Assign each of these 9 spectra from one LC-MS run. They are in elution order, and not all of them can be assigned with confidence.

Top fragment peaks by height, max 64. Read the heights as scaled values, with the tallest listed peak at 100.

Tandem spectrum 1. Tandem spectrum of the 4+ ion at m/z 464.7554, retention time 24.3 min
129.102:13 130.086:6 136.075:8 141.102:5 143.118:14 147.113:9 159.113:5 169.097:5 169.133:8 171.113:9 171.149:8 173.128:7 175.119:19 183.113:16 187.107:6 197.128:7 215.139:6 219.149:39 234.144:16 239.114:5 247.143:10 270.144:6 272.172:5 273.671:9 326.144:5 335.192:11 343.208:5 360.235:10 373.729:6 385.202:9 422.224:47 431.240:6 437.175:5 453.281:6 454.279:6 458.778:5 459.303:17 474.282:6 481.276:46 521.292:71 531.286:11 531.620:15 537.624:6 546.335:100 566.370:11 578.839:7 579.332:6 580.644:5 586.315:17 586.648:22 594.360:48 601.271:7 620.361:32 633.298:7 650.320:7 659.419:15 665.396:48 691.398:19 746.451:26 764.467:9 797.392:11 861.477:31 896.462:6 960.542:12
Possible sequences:
* VFQTHSPVVDSISVK[Carbamidomethyl]R (confidence 0.90)
Mods: carbamidomethylation on K15; Explained intensity: 38%; Residues whose order the peaks leave open: Q3-S6
Annotated peaks:
  175.12 y1
  360.24 y2
  459.30 y3
  546.34 y4
  273.67 y4^2
  659.42 y5
  746.45 y6
  373.73 y6^2
  861.48 y7
  431.24 y7^2
  960.54 y8
  578.84 y10^2
  586.32 y15^3
  247.14 b2
  797.39 b7
  896.46 b8
  343.21 y2-NH3
  219.15 a2
  326.14 THS internal
  586.65 y15^3 iso1

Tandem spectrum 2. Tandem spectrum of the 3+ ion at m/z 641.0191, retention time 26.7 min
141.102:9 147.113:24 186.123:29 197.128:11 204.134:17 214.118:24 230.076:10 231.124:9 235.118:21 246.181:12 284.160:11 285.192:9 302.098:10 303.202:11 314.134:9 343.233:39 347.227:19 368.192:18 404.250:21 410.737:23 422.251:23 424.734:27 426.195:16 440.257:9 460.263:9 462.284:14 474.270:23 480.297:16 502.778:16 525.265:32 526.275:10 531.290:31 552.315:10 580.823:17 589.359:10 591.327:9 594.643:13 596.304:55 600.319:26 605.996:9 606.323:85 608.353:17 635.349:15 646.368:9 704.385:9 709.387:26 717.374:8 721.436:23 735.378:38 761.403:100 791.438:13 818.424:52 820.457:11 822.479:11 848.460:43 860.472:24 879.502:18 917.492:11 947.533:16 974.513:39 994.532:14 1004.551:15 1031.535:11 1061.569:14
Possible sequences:
* [Carbamidomethyl]-VKHPSEIVNVGDEITVK (confidence 0.55)
* VK[Carbamidomethyl]HPSEIVNVGDEITVK (confidence 0.15)
Annotated peaks (best match):
  147.11 y1
  246.18 y2
  347.23 y3
  589.36 y5
  704.39 y6
  761.40 y7
  860.47 y8
  974.51 y9
  285.19 b2
  422.25 b3
  735.38 b6
  368.19 b6^2
  848.46 b7
  424.73 b7^2
  947.53 b8
  474.27 b8^2
  1061.57 b9
  531.29 b9^2
  580.82 b10^2
  717.37 b6-H2O
  186.12 VN-CO internal
  214.12 VN internal
  235.12 HP internal
  302.10 GDE internal
  314.13 PSE internal

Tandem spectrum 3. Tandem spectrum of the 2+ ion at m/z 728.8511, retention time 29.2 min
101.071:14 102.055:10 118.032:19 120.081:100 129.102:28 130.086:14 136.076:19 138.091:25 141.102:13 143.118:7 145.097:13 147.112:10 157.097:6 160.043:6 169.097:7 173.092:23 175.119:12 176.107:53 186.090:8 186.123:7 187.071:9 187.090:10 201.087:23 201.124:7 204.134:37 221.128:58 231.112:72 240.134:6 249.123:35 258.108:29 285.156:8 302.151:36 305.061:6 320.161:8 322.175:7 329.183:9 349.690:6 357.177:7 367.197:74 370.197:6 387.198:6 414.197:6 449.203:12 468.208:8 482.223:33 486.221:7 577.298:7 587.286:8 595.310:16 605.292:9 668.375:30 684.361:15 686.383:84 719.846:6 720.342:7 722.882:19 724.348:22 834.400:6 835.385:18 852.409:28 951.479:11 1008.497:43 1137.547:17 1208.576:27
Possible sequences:
* FTAEGVQEIDYK[Carbamidomethyl] (confidence 0.35)
* FTAEGVQEID[Carbamidomethyl]YK (confidence 0.05)
Annotated peaks (best match):
  204.13 y1
  367.20 y2
  482.22 y3
  595.31 y4
  724.35 y5
  852.41 y6
  951.48 y7
  1008.50 y8
  1137.55 y9
  1208.58 y10
  249.12 b2
  320.16 b3
  449.20 b4
  605.29 b6
  186.12 y1-H2O
  577.30 y4-H2O
  834.40 y6-H2O
  835.39 y6-NH3
  231.11 b2-H2O
  302.15 b3-H2O
  587.29 b6-H2O
  221.13 a2
  719.85 parent-H2O^2
  720.34 parent-NH3^2
  129.10 GV-CO internal
  145.10 TA-CO internal
  157.10 GV internal
  173.09 TA internal
  187.07 EG internal
  201.09 AE internal
  258.11 QE internal
  285.16 GVQ internal
  357.18 VQE internal
  414.20 EGVQ internal
  486.22 QEID internal
  101.07 imm Q
  102.06 imm E
  120.08 imm F
  136.08 imm Y

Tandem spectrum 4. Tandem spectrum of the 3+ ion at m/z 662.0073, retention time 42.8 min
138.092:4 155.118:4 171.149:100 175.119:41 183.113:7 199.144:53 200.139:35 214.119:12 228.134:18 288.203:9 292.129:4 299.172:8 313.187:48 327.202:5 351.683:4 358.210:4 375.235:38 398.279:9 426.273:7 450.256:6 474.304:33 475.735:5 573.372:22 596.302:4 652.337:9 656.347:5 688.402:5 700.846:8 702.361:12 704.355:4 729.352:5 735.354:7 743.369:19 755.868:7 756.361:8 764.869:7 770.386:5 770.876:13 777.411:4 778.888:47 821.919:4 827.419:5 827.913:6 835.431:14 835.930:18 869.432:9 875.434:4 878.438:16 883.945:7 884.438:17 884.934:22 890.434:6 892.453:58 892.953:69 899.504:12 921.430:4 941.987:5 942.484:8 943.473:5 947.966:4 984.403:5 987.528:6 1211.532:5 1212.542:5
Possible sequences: no peptide assigned

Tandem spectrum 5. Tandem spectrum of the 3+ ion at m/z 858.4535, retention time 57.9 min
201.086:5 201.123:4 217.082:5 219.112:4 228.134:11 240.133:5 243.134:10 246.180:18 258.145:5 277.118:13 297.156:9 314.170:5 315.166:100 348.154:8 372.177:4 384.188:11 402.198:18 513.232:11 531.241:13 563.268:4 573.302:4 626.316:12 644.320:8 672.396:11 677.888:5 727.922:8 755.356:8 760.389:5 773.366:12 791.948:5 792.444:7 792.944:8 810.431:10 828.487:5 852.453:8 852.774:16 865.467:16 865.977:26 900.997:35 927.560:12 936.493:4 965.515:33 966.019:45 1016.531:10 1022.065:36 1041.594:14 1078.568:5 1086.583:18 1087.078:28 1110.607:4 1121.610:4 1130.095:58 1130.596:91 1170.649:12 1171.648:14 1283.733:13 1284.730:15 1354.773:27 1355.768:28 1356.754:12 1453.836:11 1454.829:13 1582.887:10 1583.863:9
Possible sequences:
* SGK[Acetyl]SELEAFEVALENVRPTVEVK (confidence 0.85)
Mods: acetylation on K3; Explained intensity: 90%; Residues whose order the peaks leave open: S1-G2, P18-E21, V22-K23
Annotated peaks:
  246.18 y2
  672.40 y6
  828.49 y7
  927.56 y8
  1041.59 y9
  1170.65 y10
  1283.73 y11
  1354.77 y12
  677.89 y12^2
  1453.84 y13
  1582.89 y14
  791.95 y14^2
  865.47 y15^2
  901.00 y16^2
  965.52 y17^2
  1022.07 y18^2
  1086.58 y19^2
  1130.10 y20^2
  810.43 y21^3
  315.17 b3
  402.20 b4
  531.24 b5
  644.32 b6
  773.37 b7
  297.16 b3-H2O
  384.19 b4-H2O
  513.23 b5-H2O
  626.32 b6-H2O
  755.36 b7-H2O
  852.45 parent-H2O^3
  852.77 parent-NH3^3
  201.09 EA internal
  201.12 TV internal
  217.08 SE internal
  219.11 AF internal
  228.13 GK[Acetyl] internal
  240.13 K[Acetyl]S-H2O internal
  243.13 EL internal
  258.15 K[Acetyl]S internal
  277.12 FE internal
  314.17 LEA internal
  348.15 EAF internal
  372.18 ELE internal
  792.44 y14^2 iso1
  792.94 y14^2 iso2
  966.02 y17^2 iso1
  1087.08 y19^2 iso1
  1130.60 y20^2 iso1
  1171.65 y10 iso1
  1284.73 y11 iso1
  1355.77 y12 iso1
  1454.83 y13 iso1

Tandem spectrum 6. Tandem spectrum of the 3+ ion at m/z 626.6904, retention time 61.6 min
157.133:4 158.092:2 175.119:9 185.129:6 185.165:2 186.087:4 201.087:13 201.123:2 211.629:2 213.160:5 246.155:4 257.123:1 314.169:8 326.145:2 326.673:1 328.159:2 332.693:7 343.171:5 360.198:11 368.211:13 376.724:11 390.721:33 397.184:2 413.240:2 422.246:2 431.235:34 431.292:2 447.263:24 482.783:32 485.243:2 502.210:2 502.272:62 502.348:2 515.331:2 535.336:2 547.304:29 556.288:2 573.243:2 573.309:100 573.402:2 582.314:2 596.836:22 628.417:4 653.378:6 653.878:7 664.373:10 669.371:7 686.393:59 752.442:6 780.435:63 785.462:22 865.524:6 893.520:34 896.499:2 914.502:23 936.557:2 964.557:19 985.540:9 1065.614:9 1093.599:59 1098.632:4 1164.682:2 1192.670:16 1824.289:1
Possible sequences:
* RAE[Dehydrated]LEAKLAEVLAAANAR (confidence 0.35)
* RAELE[Dehydrated]AKLAEVLAAANAR (confidence 0.35)
Annotated peaks (best match):
  175.12 y1
  246.16 y2
  360.20 y3
  431.24 y4
  502.27 y5
  573.31 y6
  686.39 y7
  785.46 y8
  914.50 y9
  985.54 y10
  1098.63 y11
  326.67 b6^2
  780.44 b7
  390.72 b7^2
  893.52 b8
  447.26 b8^2
  964.56 b9
  482.78 b9^2
  1093.60 b10
  547.30 b10^2
  1192.67 b11
  596.84 b11^2
  653.38 b12^2
  158.09 y1-NH3
  343.17 y3-NH3
  485.24 y5-NH3
  556.29 y6-NH3
  669.37 y7-NH3
  896.50 y9-H2O
  752.44 a7
  865.52 a8
  936.56 a9
  157.13 LA-CO internal
  185.13 LA internal
  185.17 VL-CO internal
  186.09 AN internal
  201.09 EA internal
  213.16 VL internal
  257.12 AAN internal
  314.17 LEA internal
  328.16 AAAN internal
  413.24 LAEV internal
  653.88 b12^2 iso1

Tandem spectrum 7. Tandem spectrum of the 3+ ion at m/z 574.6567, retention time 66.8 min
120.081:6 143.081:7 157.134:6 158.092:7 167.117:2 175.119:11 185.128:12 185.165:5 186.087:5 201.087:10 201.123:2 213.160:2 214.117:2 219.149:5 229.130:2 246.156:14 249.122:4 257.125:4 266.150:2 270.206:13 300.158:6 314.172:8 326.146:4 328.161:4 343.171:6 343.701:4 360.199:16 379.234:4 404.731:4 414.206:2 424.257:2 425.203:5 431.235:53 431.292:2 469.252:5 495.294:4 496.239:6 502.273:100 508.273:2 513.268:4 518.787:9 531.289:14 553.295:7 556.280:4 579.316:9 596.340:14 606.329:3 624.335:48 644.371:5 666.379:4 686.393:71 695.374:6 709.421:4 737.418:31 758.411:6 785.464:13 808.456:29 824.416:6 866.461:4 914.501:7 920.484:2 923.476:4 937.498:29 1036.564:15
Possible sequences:
* AELE[Dehydrated]AKLAEVLAAANAR (confidence 0.85)
Mods: dehydration on E4; Explained intensity: 83%; Residues whose order the peaks leave open: A1-E2, L11-A12
Annotated peaks:
  175.12 y1
  246.16 y2
  360.20 y3
  431.24 y4
  502.27 y5
  686.39 y7
  343.70 y7^2
  785.46 y8
  914.50 y9
  201.09 b2
  314.17 b3
  425.20 b4
  496.24 b5
  624.34 b6
  737.42 b7
  808.46 b8
  404.73 b8^2
  937.50 b9
  469.25 b9^2
  1036.56 b10
  518.79 b10^2
  158.09 y1-NH3
  229.13 y2-NH3
  343.17 y3-NH3
  414.21 y4-NH3
  556.28 y6-NH3
  606.33 b6-H2O
  596.34 a6
  709.42 a7
  143.08 AA internal
  157.13 LA-CO internal
  185.13 LA internal
  185.17 VL-CO internal
  186.09 AN internal
  213.16 VL internal
  214.12 AAA internal
  257.13 AAN internal
  300.16 AEV internal
  328.16 AAAN internal
  424.26 LE[Dehydrated]AK internal

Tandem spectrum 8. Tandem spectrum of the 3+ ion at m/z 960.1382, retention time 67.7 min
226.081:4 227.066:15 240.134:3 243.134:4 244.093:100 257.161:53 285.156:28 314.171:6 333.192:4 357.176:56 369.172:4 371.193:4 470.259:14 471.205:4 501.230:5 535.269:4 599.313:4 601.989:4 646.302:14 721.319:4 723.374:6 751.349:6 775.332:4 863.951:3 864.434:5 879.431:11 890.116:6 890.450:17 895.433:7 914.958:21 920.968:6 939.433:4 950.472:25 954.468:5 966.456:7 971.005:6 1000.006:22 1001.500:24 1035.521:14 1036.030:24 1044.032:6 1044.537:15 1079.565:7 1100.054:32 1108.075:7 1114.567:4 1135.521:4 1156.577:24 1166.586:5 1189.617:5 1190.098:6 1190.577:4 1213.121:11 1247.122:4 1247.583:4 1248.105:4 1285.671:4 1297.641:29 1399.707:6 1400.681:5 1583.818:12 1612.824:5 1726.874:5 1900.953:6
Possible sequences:
* [Carbamidomethyl]-NLTDYGAFVDLGGVDGLLHITDMAWK (confidence 0.65)
Annotated peaks:
  333.19 y2
  535.27 y4
  751.35 y6
  864.43 y7
  1001.50 y8
  1114.57 y9
  1399.71 y12
  1612.82 y15
  920.97 y17^2
  1044.03 y19^2
  1079.57 y20^2
  1108.08 y21^2
  1189.62 y22^2
  1247.12 y23^2
  1297.64 y24^2
  285.16 b2
  501.23 b4
  721.32 b6
  939.43 b8
  1035.52 y19-NH3^2
  369.17 b3-NH3
  775.33 b7-NH3
  1135.52 b10-H2O
  257.16 a2
  954.47 parent-NH3^3
  1036.03 y19-NH3^2 iso1

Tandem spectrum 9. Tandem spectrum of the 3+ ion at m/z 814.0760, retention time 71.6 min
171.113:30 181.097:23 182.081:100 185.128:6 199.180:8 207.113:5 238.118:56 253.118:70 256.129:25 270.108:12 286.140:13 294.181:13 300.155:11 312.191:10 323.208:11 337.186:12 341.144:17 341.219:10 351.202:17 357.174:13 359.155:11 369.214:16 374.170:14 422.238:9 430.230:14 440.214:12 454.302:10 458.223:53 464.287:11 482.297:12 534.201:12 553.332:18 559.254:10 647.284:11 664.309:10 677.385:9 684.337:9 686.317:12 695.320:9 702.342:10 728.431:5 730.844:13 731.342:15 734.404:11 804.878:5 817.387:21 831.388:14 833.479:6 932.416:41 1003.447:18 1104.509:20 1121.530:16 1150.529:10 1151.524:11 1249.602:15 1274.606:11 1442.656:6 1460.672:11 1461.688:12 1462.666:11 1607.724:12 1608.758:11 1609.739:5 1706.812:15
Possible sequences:
* AVEGTPFEC[Carbamidomethyl]LK[Acetyl]DAFVGPTLIAY (confidence 0.99)
Mods: carbamidomethylation on C9 and acetylation on K11; Explained intensity: 66%; Cleavage: one end was not made by the enzyme; Residues whose order the peaks leave open: A1-V2, P6-F7, C9-L10, P17-I20
Annotated peaks:
  182.08 y1
  253.12 y2
  677.39 y6
  734.40 y7
  833.48 y8
  171.11 b2
  300.16 b3
  357.17 b4
  458.22 b5
  702.34 b7
  831.39 b8
  1104.51 b10
  1274.61 b11
  695.32 b12^2
  1460.67 b13
  730.84 b13^2
  1607.72 b14
  1706.81 b15
  440.21 b5-H2O
  684.34 b7-H2O
  686.32 b12-H2O^2
  1442.66 b13-H2O
  430.23 a5
  185.13 IA internal
  238.12 GTP-H2O internal
  256.13 GTP internal
  286.14 K[Acetyl]D internal
  294.18 PTL-H2O internal
  312.19 PTL internal
  369.21 GPTL internal
  374.17 PFE internal
  534.20 PFEC[Carbamidomethyl] internal
  559.25 C[Carbamidomethyl]LK[Acetyl]D internal
  647.28 PFEC[Carbamidomethyl]L internal
  817.39 PFEC[Carbamidomethyl]LK[Acetyl] internal
  731.34 b13^2 iso1

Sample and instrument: Sample conditions: method: data-dependent acquisition. The peptides result from digestion with trypsin. Acquired with HCD fragmentation.